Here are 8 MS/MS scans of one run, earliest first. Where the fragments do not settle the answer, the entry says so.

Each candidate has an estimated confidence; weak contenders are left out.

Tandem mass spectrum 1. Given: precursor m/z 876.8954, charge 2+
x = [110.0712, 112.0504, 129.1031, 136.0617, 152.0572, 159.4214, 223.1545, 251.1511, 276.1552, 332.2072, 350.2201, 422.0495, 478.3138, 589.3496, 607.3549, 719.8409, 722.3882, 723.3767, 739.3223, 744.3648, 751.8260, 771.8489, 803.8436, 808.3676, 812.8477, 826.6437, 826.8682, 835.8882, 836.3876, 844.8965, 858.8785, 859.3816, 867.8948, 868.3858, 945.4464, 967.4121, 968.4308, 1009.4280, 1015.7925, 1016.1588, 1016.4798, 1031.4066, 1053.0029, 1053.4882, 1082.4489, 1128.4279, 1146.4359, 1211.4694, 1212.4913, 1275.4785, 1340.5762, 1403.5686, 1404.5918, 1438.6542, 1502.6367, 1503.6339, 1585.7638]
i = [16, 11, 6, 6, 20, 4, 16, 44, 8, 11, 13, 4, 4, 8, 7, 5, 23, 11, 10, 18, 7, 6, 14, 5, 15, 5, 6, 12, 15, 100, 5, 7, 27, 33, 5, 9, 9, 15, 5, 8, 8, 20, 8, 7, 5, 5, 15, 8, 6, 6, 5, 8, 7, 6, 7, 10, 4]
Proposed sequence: HLVKEDGSQAQM(+15.99)DEK with a sodium ion in place of a proton (+21.982 Da) (unlocalised) (prob. 90%)
Observed mass: 1751.776 Da
Annotated peaks: y2 = 276.1552 | y9 = 1009.4280 | y10 = 1146.4359 | y11 = 1275.4785 | y12 = 1403.5686 | y13 = 1502.6367 | y13++ = 751.8260 | y14++ = 808.3676 | b2 = 251.1511 | b3 = 350.2201 | b4 = 478.3138 | b5 = 607.3549 | b6 = 744.3648 | b9 = 1016.4798 | b13++ = 739.3223 | b14++ = 803.8436 | y1-H2O = 129.1031 | y10-H2O = 1128.4279 | b3-H2O = 332.2072 | b5-H2O = 589.3496 | a2 = 223.1545 | parent-CH4SO++ = 844.8965 | parent-H2O++ = 867.8948 | parent-NH3++ = 868.3858 | Imm-H = 110.0712 | y13 isotope = 1503.6339

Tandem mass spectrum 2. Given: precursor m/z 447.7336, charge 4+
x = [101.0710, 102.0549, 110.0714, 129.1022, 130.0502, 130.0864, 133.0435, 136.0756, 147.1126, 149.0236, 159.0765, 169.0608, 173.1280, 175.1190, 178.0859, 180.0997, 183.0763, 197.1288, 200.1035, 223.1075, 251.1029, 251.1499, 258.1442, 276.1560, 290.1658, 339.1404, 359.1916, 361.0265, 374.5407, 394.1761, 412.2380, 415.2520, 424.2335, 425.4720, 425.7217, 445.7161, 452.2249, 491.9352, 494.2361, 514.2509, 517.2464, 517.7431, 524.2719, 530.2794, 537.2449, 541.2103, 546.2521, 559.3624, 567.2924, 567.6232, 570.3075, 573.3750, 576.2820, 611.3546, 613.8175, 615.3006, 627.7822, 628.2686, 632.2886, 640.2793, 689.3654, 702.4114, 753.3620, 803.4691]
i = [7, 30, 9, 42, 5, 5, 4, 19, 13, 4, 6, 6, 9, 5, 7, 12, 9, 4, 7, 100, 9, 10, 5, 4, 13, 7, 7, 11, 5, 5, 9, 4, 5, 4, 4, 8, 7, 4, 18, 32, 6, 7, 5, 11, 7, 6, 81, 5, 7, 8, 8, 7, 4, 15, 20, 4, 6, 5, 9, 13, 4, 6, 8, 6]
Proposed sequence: AQNGKEIN(+0.98)ETELQKGK (prob. 50%); or AQN(+0.98)GKEINETELQKGK (prob. 25%); or something else (prob. 25%)
Observed mass: 1786.905 Da
Annotated peaks for the first candidate: y1 = 147.1126 | y5 = 573.3750 | y6 = 702.4114 | y7 = 803.4691 | y9++ = 524.2719 | y14+++ = 530.2794 | b2 = 200.1035 | y1-H2O = 129.1022 | y1-NH3 = 130.0864 | b2-NH3 = 183.0763 | Imm-Q = 101.0710 | Imm-E = 102.0549

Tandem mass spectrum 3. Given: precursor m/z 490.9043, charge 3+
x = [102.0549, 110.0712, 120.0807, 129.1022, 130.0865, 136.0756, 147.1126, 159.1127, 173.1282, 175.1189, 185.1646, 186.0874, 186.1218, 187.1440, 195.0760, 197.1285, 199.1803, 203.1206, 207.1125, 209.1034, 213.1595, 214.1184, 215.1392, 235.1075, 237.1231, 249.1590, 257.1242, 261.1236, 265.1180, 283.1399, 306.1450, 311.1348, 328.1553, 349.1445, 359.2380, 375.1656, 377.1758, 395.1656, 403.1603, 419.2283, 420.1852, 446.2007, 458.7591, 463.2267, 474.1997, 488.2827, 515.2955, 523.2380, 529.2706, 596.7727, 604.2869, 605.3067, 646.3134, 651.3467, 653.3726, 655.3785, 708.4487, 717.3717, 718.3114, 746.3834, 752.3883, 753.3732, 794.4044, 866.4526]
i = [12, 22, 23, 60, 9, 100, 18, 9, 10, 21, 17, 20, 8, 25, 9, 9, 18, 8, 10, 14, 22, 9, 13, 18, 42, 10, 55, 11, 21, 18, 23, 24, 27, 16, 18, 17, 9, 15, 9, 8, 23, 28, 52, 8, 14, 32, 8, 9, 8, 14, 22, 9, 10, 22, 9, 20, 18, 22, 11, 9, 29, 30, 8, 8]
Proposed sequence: AHGEPPETYEIAR with an M+1 precursor (prob. 99%)
Calculated monoisotopic mass: 1468.6947 Da
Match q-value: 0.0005
Observed mass: 1469.691 Da (M+1 peak)
Annotated peaks: y1 = 175.1189 | y3 = 359.2380 | y4 = 488.2827 | y5 = 651.3467 | y6 = 752.3883 | b2 = 209.1034 | b4 = 395.1656 | b7 = 718.3114 | y9-H2O++ = 529.2706 | Imm-E = 102.0549 | Imm-H = 110.0712 | Imm-Y = 136.0756

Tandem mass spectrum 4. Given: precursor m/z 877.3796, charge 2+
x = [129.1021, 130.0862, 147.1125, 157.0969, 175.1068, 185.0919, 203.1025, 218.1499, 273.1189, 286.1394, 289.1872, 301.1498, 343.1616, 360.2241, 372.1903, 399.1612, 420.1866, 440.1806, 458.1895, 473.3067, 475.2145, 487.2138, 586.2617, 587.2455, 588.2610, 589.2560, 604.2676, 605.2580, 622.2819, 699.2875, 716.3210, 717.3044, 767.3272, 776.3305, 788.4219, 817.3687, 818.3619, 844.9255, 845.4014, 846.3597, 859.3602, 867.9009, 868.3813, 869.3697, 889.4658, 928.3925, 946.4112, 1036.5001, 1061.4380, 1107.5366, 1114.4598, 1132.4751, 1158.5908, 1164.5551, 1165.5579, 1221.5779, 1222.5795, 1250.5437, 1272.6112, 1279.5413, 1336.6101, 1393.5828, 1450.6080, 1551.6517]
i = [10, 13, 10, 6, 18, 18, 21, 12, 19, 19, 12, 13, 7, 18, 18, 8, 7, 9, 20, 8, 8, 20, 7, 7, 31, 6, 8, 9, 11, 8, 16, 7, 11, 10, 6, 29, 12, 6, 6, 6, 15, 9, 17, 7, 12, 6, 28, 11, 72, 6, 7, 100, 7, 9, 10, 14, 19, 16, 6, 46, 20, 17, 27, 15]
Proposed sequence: TTTGNFADETQTDAN(-17.03)GK (prob. 75%); or something else (prob. 25%)
Observed mass: 1752.745 Da
Annotated peaks: y1 = 147.1125 | y3 = 301.1498 | y4 = 372.1903 | y5 = 487.2138 | y6 = 588.2610 | y7 = 716.3210 | y8 = 817.3687 | y9 = 946.4112 | y10 = 1061.4380 | y11 = 1132.4751 | y12 = 1279.5413 | y13 = 1393.5828 | y14 = 1450.6080 | y15 = 1551.6517 | y15++ = 776.3305 | b2 = 203.1025 | b5 = 475.2145 | b6 = 622.2819 | y1-H2O = 129.1021 | y1-NH3 = 130.0862 | y7-NH3 = 699.2875 | y9-H2O = 928.3925 | y11-H2O = 1114.4598 | y15-H2O++ = 767.3272 | b2-H2O = 185.0919 | b3-H2O = 286.1394 | b4-H2O = 343.1616 | b5-NH3 = 458.1895 | b6-H2O = 604.2676 | b6-NH3 = 605.2580 | a2 = 175.1068 | parent-H2O++ = 868.3813 | int(TGN) = 273.1189 | int(TGNF) = 420.1866

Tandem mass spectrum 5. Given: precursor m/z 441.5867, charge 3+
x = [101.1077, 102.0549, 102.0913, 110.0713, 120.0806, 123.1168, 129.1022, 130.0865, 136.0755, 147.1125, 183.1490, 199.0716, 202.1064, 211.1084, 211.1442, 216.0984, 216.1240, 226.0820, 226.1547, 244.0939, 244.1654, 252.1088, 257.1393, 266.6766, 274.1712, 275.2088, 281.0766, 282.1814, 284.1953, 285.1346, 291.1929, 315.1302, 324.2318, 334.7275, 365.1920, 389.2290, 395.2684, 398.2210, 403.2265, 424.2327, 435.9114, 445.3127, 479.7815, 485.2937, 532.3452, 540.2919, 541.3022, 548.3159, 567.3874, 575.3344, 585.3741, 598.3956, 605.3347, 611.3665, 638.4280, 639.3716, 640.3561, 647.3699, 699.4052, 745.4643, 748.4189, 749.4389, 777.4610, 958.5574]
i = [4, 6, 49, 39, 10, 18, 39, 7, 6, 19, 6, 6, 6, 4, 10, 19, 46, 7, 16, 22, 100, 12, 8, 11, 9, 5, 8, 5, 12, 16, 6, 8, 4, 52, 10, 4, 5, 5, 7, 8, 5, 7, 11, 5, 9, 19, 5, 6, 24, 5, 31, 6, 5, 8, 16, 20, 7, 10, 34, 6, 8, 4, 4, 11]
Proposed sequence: LNHPLTDSGLKK (prob. 99%)
Calculated monoisotopic mass: 1321.7354 Da
Precursor mass error: +2.2 ppm
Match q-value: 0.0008
Observed mass: 1321.738 Da
Annotated peaks: y1 = 147.1125 | y2 = 275.2088 | y4 = 445.3127 | y5 = 532.3452 | y5++ = 266.6766 | y6 = 647.3699 | y7 = 748.4189 | y9 = 958.5574 | y9++ = 479.7815 | y10++ = 548.3159 | y11++ = 605.3347 | b3 = 365.1920 | b5 = 575.3344 | y1-H2O = 129.1022 | y1-NH3 = 130.0865 | b2-NH3 = 211.1084 | parent-NH3+++ = 435.9114 | Imm-K = 101.1077 | Imm-H = 110.0713

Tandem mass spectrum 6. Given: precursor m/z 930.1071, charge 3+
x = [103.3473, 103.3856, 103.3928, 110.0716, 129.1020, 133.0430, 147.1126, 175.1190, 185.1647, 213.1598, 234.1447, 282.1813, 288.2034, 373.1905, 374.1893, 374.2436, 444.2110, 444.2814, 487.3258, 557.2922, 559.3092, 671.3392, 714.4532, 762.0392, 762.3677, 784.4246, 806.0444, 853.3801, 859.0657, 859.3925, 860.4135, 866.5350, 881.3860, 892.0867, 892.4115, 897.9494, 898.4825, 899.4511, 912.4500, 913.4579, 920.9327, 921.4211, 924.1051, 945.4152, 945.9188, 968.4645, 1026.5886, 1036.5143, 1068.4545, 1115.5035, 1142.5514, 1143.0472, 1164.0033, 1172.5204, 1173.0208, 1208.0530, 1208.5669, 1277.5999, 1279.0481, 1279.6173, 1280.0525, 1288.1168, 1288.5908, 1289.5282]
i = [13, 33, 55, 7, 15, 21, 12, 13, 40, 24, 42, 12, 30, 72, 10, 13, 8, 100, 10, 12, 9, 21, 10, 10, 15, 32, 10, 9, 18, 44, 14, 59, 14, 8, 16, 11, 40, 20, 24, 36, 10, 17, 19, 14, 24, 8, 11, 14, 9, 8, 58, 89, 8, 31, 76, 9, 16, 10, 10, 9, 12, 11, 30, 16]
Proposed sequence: IVC(+57.02)MPDHNTPTHDQDKPIEDPISK with an M+1 precursor (prob. 90%); or IVC(+57.02)MPDHNTPTHDQ(+0.98)DKPIEDPISK (prob. 5%)
The 1 Da shift has two readings: isotope or deamidation.
Calculated monoisotopic mass: 2786.3004 Da
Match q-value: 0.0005
Observed mass: 2787.299 Da (M+1 peak)
Annotated peaks for the first candidate: y1 = 147.1126 | y2 = 234.1447 | y4 = 444.2814 | y5 = 559.3092 | y8 = 898.4825 | y9 = 1026.5886 | y18++ = 1036.5143 | y20++ = 1142.5514 | y21++ = 1208.0530 | b2 = 213.1598 | b3 = 373.1905 | b7 = 853.3801 | b9 = 1068.4545 | b15++ = 881.3860 | b16++ = 945.4152 | b20++ = 1172.5204 | b22++ = 1277.5999 | y1-H2O = 129.1020 | b20-NH3++ = 1164.0033 | a2 = 185.1647 | parent-NH3+++ = 924.1051 | Imm-H = 110.0716 | Imm-C(cam) = 133.0430 | b16++ isotope = 945.9188 | y20++ isotope = 1143.0472 | b20++ isotope = 1173.0208

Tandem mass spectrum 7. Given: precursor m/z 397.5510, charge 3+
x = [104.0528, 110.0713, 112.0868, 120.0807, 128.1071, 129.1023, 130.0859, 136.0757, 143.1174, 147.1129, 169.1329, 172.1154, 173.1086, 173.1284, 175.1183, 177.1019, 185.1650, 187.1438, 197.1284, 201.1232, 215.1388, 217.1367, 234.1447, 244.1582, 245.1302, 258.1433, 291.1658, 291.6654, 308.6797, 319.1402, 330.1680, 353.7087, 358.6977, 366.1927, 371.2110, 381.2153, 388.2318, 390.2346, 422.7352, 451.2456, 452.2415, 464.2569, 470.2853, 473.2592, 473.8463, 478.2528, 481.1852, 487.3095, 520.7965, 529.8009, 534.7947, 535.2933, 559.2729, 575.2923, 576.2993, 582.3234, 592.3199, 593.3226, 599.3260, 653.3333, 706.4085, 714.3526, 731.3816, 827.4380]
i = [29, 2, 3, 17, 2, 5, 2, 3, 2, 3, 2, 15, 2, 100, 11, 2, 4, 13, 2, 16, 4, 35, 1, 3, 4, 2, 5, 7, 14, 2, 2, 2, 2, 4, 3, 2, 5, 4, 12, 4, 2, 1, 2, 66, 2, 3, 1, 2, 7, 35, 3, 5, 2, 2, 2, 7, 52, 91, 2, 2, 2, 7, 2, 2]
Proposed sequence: MLTLDEVGRR with an M+1 precursor (prob. 99%)
Calculated monoisotopic mass: 1188.6285 Da
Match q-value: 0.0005
Observed mass: 1189.631 Da (M+1 peak)
Annotated peaks: y1 = 175.1183 | y4 = 487.3095 | y4++ = 244.1582 | y5++ = 308.6797 | y6 = 731.3816 | y6++ = 366.1927 | y7++ = 422.7352 | y8++ = 473.2592 | y9++ = 529.8009 | b2 = 245.1302 | y3-NH3 = 371.2110 | y4-NH3 = 470.2853 | y5-NH3 = 599.3260 | y6-NH3 = 714.3526 | y7-NH3 = 827.4380 | y8-H2O++ = 464.2569 | y9-H2O++ = 520.7965 | a2 = 217.1367 | int(TLD) = 330.1680 | Imm-M = 104.0528 | Imm-R-NH3 = 112.0868

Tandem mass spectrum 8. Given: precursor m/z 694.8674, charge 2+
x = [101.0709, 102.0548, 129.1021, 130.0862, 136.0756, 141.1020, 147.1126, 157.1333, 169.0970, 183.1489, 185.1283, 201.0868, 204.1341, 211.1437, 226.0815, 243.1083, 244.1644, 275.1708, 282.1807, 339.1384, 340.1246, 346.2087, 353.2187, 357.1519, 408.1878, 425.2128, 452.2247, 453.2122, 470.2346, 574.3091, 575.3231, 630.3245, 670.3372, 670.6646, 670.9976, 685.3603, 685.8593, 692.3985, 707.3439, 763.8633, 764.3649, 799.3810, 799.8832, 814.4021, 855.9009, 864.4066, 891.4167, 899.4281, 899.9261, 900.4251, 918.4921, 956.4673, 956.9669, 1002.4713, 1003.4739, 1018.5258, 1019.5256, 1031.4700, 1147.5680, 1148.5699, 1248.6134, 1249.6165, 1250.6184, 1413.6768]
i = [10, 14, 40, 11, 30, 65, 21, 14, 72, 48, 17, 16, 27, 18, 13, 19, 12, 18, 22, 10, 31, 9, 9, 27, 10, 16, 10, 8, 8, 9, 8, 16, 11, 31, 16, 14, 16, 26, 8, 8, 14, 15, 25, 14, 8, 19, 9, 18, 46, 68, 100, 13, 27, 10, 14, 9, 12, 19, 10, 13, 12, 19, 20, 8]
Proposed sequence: QNNIPEPTLYAK with an M+1 precursor (prob. 99%)
Calculated monoisotopic mass: 1386.7143 Da
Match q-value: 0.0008
Observed mass: 1387.720 Da (M+1 peak)
Annotated peaks: y1 = 147.1126 | y6 = 692.3985 | y8 = 918.4921 | b2 = 243.1083 | b3 = 357.1519 | b4 = 470.2346 | y1-H2O = 129.1021 | y1-NH3 = 130.0862 | b2-NH3 = 226.0815 | b3-H2O = 339.1384 | b3-NH3 = 340.1246 | b4-H2O = 452.2247 | b4-NH3 = 453.2122 | a1 = 101.0709 | parent-H2O++ = 685.3603 | Imm-E = 102.0548 | Imm-Y = 136.0756 | parent-H2O++ isotope = 685.8593

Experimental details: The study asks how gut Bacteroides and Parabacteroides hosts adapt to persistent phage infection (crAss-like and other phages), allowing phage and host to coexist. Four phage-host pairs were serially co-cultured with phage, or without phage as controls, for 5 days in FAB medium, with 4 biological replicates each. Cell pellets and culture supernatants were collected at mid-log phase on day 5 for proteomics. The enzyme used for digestion was trypsin. Data were collected with HCD fragmentation on Orbitrap Exploris 480.